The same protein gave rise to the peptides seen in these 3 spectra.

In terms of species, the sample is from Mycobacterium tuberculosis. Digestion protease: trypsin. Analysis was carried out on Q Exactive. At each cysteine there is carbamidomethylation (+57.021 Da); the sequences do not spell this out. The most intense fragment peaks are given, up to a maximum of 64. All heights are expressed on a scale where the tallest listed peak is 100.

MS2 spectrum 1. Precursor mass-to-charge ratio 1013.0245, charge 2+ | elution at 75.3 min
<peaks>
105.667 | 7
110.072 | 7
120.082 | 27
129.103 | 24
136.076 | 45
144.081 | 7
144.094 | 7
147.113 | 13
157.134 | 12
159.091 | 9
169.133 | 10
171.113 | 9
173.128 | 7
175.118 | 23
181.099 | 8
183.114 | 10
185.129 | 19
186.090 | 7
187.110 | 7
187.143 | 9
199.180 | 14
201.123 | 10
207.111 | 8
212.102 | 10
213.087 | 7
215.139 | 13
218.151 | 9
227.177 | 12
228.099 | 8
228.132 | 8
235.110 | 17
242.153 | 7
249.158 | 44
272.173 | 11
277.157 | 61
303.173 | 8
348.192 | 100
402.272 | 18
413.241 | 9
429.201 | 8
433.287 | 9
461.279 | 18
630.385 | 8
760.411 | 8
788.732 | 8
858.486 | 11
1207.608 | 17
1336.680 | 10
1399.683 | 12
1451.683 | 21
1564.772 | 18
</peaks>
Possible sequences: {"IYALLDEDSFVELDALAK": 0.99}
Fragment matches:
<peaks>
105.667 | 7 unassigned
110.072 | 7 unassigned
120.082 | 27 F immonium
129.103 | 24 y1-H2O
136.076 | 45 Y immonium
144.081 | 7 unassigned
144.094 | 7 unassigned
147.113 | 13 y1
157.134 | 12 int(AL-CO)
159.091 | 9 unassigned
169.133 | 10 unassigned
171.113 | 9 unassigned
173.128 | 7 unassigned
175.118 | 23 unassigned
181.099 | 8 unassigned
183.114 | 10 unassigned
185.129 | 19 int(AL)
186.090 | 7 unassigned
187.110 | 7 unassigned
187.143 | 9 unassigned
199.180 | 14 int(LL-CO)
201.123 | 10 y2-NH3
207.111 | 8 int(YA-CO)
212.102 | 10 unassigned
213.087 | 7 unassigned
215.139 | 13 unassigned
218.151 | 9 y2
227.177 | 12 int(LL)
228.099 | 8 unassigned
228.132 | 8 unassigned
235.110 | 17 int(YA)
242.153 | 7 unassigned
249.158 | 44 a2
272.173 | 11 unassigned
277.157 | 61 b2
303.173 | 8 unassigned
348.192 | 100 b3
402.272 | 18 y4
413.241 | 9 int(ALLD)
429.201 | 8 int(ELDA)
433.287 | 9 unassigned
461.279 | 18 b4
630.385 | 8 y6
760.411 | 8 unassigned
788.732 | 8 unassigned
858.486 | 11 y8
1207.608 | 17 y11
1336.680 | 10 y12
1399.683 | 12 unassigned
1451.683 | 21 y13
1564.772 | 18 y14
</peaks>

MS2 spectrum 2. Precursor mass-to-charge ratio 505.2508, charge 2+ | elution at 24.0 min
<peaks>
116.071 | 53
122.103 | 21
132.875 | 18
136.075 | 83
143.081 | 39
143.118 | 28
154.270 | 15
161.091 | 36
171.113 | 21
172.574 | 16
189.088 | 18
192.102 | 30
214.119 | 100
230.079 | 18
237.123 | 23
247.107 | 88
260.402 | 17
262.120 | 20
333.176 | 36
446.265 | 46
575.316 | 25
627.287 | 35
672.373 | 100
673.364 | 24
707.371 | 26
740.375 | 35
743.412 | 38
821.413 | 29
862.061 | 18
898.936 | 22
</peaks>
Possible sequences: {"STNFNLGEK": 0.99}
Fragment matches:
<peaks>
116.071 | 53 unassigned
122.103 | 21 unassigned
132.875 | 18 unassigned
136.075 | 83 unassigned
143.081 | 39 unassigned
143.118 | 28 unassigned
154.270 | 15 unassigned
161.091 | 36 a2
171.113 | 21 unassigned
172.574 | 16 unassigned
189.088 | 18 b2
192.102 | 30 unassigned
214.119 | 100 unassigned
230.079 | 18 unassigned
237.123 | 23 unassigned
247.107 | 88 unassigned
260.402 | 17 unassigned
262.120 | 20 unassigned
333.176 | 36 y3
446.265 | 46 y4
575.316 | 25 unassigned
627.287 | 35 unassigned
672.373 | 100 unassigned
673.364 | 24 unassigned
707.371 | 26 y6
740.375 | 35 unassigned
743.412 | 38 unassigned
821.413 | 29 y7
862.061 | 18 unassigned
898.936 | 22 unassigned
</peaks>

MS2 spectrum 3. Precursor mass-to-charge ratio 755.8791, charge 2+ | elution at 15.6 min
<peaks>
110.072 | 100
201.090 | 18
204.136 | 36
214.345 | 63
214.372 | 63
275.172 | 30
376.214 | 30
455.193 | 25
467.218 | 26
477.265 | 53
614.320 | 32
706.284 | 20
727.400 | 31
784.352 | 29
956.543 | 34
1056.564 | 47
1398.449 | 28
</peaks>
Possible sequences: {"STEHTIDIHTTAGK": 0.99}
Fragment matches:
<peaks>
110.072 | 100 H immonium
201.090 | 18 unassigned
204.136 | 36 y2
214.345 | 63 unassigned
214.372 | 63 unassigned
275.172 | 30 y3
376.214 | 30 y4
455.193 | 25 b4
467.218 | 26 unassigned
477.265 | 53 y5
614.320 | 32 y6
706.284 | 20 unassigned
727.400 | 31 y7
784.352 | 29 b7
956.543 | 34 unassigned
1056.564 | 47 y10
1398.449 | 28 unassigned
</peaks>

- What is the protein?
  Biotin-dependent acetyl-/propionyl-coenzyme A carboxylase beta5 subunit (accD5, P9WQH7).

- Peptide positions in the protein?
  STEHTIDIHTTAGK (15-28), IYALLDEDSFVELDALAK (63-80), STNFNLGEK (83-91).

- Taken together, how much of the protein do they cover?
  Sequence coverage is 7% (41 of 548 residues).